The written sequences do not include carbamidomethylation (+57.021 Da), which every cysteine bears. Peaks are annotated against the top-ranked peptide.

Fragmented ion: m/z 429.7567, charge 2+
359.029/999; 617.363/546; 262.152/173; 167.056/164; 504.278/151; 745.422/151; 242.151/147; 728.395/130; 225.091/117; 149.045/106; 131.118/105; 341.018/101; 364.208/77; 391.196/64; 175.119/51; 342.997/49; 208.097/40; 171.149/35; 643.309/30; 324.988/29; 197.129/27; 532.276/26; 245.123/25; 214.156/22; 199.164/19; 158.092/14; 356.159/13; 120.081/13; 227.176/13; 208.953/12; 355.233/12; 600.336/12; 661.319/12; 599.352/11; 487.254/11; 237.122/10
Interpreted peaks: 158.092 = y1-NH3, 175.119 = y1, 214.156 = a2, 227.176 = internal LL, 242.151 = b2, 245.123 = y2-NH3, 262.152 = y2, 355.233 = b3, 364.208 = y6-H2O++, 391.196 = y3, 487.254 = y4-NH3, 504.278 = y4, 599.352 = y5-H2O, 600.336 = y5-NH3, 617.363 = y5, 728.395 = y6-NH3, 745.422 = y6
Best candidate: IQLLESR
How sure: confident
Next best: n/a
Formula: C37H67N11O12; Calculated mass: 857.4971 Da; Bond coverage: 6 of 6; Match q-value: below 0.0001; Measured neutral mass: 857.499 Da; Order taken from the database: none

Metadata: The sample material stems from Brucella abortus. Digested with trypsin. These spectra were measured on Q Exactive.